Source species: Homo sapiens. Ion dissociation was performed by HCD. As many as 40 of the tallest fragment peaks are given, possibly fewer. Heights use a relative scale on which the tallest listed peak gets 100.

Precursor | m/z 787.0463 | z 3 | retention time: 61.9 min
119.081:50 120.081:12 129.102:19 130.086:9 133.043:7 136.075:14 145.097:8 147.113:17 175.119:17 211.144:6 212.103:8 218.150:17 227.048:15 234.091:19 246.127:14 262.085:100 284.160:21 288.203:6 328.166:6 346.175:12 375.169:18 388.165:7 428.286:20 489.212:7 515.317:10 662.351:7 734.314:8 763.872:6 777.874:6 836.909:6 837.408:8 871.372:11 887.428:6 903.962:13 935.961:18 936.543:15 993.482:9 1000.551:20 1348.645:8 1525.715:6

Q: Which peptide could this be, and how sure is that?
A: TC[Carbamidomethyl]INPTFIC[Carbamidomethyl]DHPQIM[Oxidation]SPLAK (near certain)

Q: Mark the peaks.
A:
- y1, 147.113
- y2, 218.150
- y4, 428.286
- y5, 515.317
- y6, 662.351
- y9, 1000.551
- y14^2, 836.909
- y15^2, 887.428
- y16^2, 935.961
- b2, 262.085
- b3, 375.169
- b4, 489.212
- y1-H2O, 129.102
- y1-NH3, 130.086
- y9-CH4SO, 936.543
- y16-CH4SO^2, 903.962
- a2, 234.091
- internal-PL, 211.144
- internal-NP, 212.103
- internal-PTF-H2O, 328.166
- internal-PTF, 346.175
- internal-C[Carbamidomethyl]IN, 388.165
- internal-PTFIC[Carbamidomethyl]D, 734.314
- Imm-F, 120.081
- Imm-C(cam), 133.043
- y14^2+i, 837.408

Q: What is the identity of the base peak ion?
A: m/z 262.085, ion b2, the first 2 residues (TC), charge 1+.

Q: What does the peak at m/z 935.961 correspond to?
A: Peak at m/z 935.961, assigned y16^2: the last 16 residues (PTFICDHPQIMSPLAK), charge 2+.

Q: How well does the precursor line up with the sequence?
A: Compared with the calculated m/z (787.0463), the error amounts to 0.0 ppm.